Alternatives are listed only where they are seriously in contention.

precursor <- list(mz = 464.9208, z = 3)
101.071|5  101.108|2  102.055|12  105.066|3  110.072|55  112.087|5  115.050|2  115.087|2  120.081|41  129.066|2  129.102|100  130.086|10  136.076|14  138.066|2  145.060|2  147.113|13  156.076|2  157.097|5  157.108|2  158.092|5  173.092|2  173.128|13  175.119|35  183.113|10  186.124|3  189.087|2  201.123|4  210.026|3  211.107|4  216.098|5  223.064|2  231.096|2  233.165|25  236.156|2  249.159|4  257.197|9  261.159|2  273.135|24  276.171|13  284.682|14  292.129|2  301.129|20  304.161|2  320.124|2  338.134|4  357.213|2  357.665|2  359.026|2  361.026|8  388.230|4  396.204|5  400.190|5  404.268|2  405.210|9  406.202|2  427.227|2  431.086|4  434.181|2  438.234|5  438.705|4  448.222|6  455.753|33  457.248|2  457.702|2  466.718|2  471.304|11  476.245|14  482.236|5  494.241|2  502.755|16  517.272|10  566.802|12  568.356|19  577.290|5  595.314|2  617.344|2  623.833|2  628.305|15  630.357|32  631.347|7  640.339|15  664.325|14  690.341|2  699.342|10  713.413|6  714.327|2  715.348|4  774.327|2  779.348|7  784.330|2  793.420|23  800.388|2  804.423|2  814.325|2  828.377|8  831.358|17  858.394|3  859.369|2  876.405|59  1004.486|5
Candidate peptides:
1) IFKKPDSTATER (99%)
Calculated mass: 1391.7409 Da
Intensity explained: 33%
Protein's organism: Homo sapiens
Order not fixed by the main ion series: none
Interpreted peaks: 101.108 Imm-K | 102.055 Imm-E | 112.087 Imm-R-NH3 | 120.081 Imm-F | 157.108 y_1-H2O | 158.092 y_1-NH3 | 175.119 y_1 | 186.124 b_3-H2O²⁺ | 233.165 a_2 | 261.159 b_2 | 304.161 y_2 | 404.268 FKK internal | 405.210 y_3 | 427.227 y_11³⁺ | 438.705 y_8²⁺ | 476.245 y_4 | 494.241 y_9-NH3²⁺ | 502.755 y_9²⁺ | 566.802 y_10²⁺ | 577.290 y_5 | 640.339 y_11²⁺ | 664.325 y_6 | 779.348 y_7 | 858.394 y_8-H2O | 859.369 y_8-NH3 | 876.405 y_8 | 1004.486 y_9

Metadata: The sample material stems from Homo sapiens. Experimental condition: strain: primary erythroid progenitor (CFU-E) cells; material: whole cell lysate; clinical group: healthy donor; treatment: unstimulated, growth factor deprived; method: label-free LC-MS/MS, Q Exactive. Digestion was done with trypsin. Fragmentation used: HCD.